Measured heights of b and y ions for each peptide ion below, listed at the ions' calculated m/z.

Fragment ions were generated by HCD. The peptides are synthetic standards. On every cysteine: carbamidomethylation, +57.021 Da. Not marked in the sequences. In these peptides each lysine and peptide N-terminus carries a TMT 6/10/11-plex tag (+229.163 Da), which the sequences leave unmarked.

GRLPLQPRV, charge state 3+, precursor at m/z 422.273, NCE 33
BEGIN PEAKS
222.150 100 b2++
278.692 17 b3++
327.218 8 b4++
355.221 25 y6++
371.240 83 y3
383.760 33 b5++
447.790 92 b6++
496.316 17 b7++
499.299 67 y4
612.383 42 y5
709.436 50 y6
822.520 8 y7
END PEAKS

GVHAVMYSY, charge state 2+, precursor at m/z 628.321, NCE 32
BEGIN PEAKS
182.081 7 y1
269.113 13 y2
287.192 1 b1
297.682 95 b4++
347.216 100 b5++
386.260 10 b2
412.736 30 b6++
432.177 2 y3
494.268 3 b7++
523.319 22 b3
537.784 2 b8++
594.356 39 b4
693.424 32 b5
824.465 17 b6
987.528 2 b7
END PEAKS

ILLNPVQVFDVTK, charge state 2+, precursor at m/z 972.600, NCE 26
BEGIN PEAKS
343.254 34 b1
376.276 17 y1
456.338 38 b2
477.323 18 y2
569.422 64 b3
576.392 44 y3
631.371 3 y9++
683.465 100 b4
688.393 3 y10++
691.419 11 y4
780.518 4 b5
801.477 4 y12++
838.487 21 y5
879.586 16 b6
937.556 18 y6
1007.645 18 b7
1065.614 19 y7
1106.714 18 b8
1164.683 5 y8
1253.782 6 b9
1261.735 87 y9
1368.809 32 b10
1375.778 48 y10
1467.877 11 b11
1488.862 22 y11
1568.925 6 b12
1601.946 26 y12
END PEAKS

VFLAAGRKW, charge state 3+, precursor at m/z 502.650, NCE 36
BEGIN PEAKS
205.097 5 y1
329.239 41 b1
359.732 2 y3++
388.242 5 y4++
459.280 7 y6++
472.798 17 b7++
476.307 66 b2
515.822 10 y7++
562.355 49 y2
589.391 100 b3
660.428 71 b4
731.465 17 b5
775.478 2 y4
788.487 12 b6
846.515 7 y5
917.552 15 y6
944.588 5 b7
1030.636 10 y7
1177.704 12 y8
END PEAKS

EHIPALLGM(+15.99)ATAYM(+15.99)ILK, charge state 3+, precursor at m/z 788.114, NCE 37
BEGIN PEAKS
248.639 1 b2++
305.182 12 b3++
353.708 17 b4++
359.213 16 b1
376.276 56 y1
389.226 76 b5++
445.768 30 b6++
489.360 56 y2
496.272 74 b2
502.311 7 b7++
530.821 25 b8++
602.444 34 y3
604.339 11 b9++
609.356 100 b3
639.858 4 b10++
690.381 2 b11++
706.409 4 b4
725.900 1 b12++
749.479 10 y4
777.446 23 b5
890.530 20 b6
912.543 6 y5
983.580 5 y6
1003.614 13 b7
1060.635 7 b8
1155.665 2 y8
1207.671 2 b9
END PEAKS

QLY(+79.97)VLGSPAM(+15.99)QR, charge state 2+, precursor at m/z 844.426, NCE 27
BEGIN PEAKS
175.119 41 y1
303.178 18 y2
358.229 100 b1
450.213 12 y3
471.313 49 b2
521.250 7 y4
618.303 87 y5
705.335 23 y6
714.343 34 b3
762.356 69 y7
813.411 63 b4
875.440 31 y8
926.495 61 b5
983.516 29 b6
1070.548 41 b7
1217.538 19 y10
1238.638 10 b9
1385.674 7 b10
1513.732 14 b11
END PEAKS

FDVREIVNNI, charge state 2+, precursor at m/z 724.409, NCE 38
BEGIN PEAKS
132.102 2 y1
246.145 8 y2
360.188 4 y3
377.239 11 b1
438.742 22 b5++
492.266 100 b2
495.285 15 b6++
544.819 11 b7++
591.334 10 b3
601.840 30 b8++
658.862 33 b9++
857.484 4 y7
876.478 3 b5
956.552 79 y8
989.562 3 b6
1071.579 18 y9
1088.630 4 b7
1202.673 5 b8
END PEAKS

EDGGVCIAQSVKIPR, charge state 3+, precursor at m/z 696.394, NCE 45
BEGIN PEAKS
175.119 41 y1
272.172 43 y2
359.213 22 b1
385.256 8 y3
421.295 2 y5++
464.811 3 y6++
474.240 56 b2
531.261 18 b3
564.359 7 y8++
588.283 100 b4
687.351 87 b5
742.514 9 y4
807.472 5 y13++
841.582 5 y5
847.382 55 b6
928.614 19 y6
960.466 17 b7
1031.503 13 b8
1056.673 13 y7
1127.710 30 y8
1159.562 5 b9
1240.794 8 y9
1246.594 5 b10
1400.824 10 y10
END PEAKS

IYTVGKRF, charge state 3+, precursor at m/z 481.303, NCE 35
BEGIN PEAKS
166.086 49 y1
322.187 6 y2
343.254 47 b1
368.737 4 y4++
418.271 14 y5++
468.795 12 y6++
506.318 49 b2
550.327 62 y7++
560.860 38 b6++
607.365 100 b3
706.434 7 b4
736.467 5 y4
763.455 4 b5
1099.646 7 y7
END PEAKS

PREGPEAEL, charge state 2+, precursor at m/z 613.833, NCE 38
BEGIN PEAKS
132.102 14 y1
261.145 3 y2
332.182 2 y3
335.198 7 b4++
383.724 14 b5++
448.245 100 b6++
483.764 48 b7++
548.285 94 b8++
612.367 9 b3
669.388 5 b4
766.441 2 b5
895.484 21 b6
966.521 13 b7
1095.563 8 b8
END PEAKS

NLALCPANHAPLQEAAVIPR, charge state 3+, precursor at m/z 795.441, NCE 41
BEGIN PEAKS
175.119 16 y1
272.172 27 y2
344.213 28 b1
385.256 9 y3
457.297 44 b2
484.324 5 y4
528.334 100 b3
555.361 7 y5
610.824 9 b9++
626.398 26 y6
641.418 94 b4
646.343 5 b10++
751.411 2 b12++
755.441 12 y7
801.449 90 b5
815.440 1 b13++
879.962 1 b14++
883.500 13 y8
898.502 3 b6
915.480 2 b15++
969.539 17 b7
996.584 9 y9
1083.582 29 b8
1093.636 96 y10
1164.674 18 y11
1220.641 2 b9
1301.732 5 y12
1415.775 3 y13
1583.865 1 y15
END PEAKS

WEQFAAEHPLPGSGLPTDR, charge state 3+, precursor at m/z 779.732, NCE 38
BEGIN PEAKS
175.119 37 y1
290.146 2 y2
391.194 2 y3
416.250 8 b1
450.233 15 y9++
488.246 18 y4
545.292 13 b2
614.801 29 b8++
658.352 5 y6
663.327 12 b9++
673.351 32 b3
719.869 6 b10++
745.384 8 y7
802.405 16 y8
820.419 31 b4
891.456 34 b5
899.458 100 y9
962.493 42 b6
1012.542 10 y10
1091.536 75 b7
1109.595 57 y11
1228.595 8 b8
1246.654 3 y12
END PEAKS